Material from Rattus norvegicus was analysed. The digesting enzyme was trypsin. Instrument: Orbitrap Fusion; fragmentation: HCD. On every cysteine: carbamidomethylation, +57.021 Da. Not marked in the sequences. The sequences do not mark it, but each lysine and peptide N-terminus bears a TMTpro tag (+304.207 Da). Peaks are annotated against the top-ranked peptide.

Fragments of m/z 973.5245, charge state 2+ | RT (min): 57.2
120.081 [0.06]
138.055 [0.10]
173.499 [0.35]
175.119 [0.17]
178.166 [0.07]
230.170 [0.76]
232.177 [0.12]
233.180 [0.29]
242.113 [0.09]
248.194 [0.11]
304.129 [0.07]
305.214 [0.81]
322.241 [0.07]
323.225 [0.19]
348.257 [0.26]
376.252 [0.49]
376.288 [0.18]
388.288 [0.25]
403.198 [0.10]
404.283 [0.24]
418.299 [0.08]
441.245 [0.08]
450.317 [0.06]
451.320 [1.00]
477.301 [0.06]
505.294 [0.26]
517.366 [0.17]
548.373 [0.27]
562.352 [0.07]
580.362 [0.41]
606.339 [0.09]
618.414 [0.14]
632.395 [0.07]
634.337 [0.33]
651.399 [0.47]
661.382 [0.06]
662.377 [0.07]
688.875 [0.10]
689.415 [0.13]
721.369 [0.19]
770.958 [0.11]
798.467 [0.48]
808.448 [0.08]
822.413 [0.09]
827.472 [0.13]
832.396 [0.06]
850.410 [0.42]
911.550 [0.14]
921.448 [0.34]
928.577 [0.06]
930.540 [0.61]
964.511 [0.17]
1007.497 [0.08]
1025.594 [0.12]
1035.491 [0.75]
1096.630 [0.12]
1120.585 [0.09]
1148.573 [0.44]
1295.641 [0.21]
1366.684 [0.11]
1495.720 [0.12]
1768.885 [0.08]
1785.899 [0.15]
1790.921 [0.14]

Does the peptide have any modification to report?
None to report.

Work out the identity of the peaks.
y1 451.320, y2 580.362, y3 651.399, y4 798.467, y5 911.550, y6 1025.594, y7 1096.630, b1 376.252, b2 505.294, b3 634.337, b4 721.369, b5 850.410, b6 921.448, b7 1035.491, b8 1148.573, b9 1295.641, b10 1366.684, b11 1495.720, y2-H2O 562.352, b5-H2O 832.396, a1 348.257, a2 477.301, a3 606.339, a5 822.413, a7 1007.497, a8 1120.585, parent-H2O++ 964.511, Imm-F 120.081, intact tag 305.214

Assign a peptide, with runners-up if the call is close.
* AEESEANIFAEK [99%]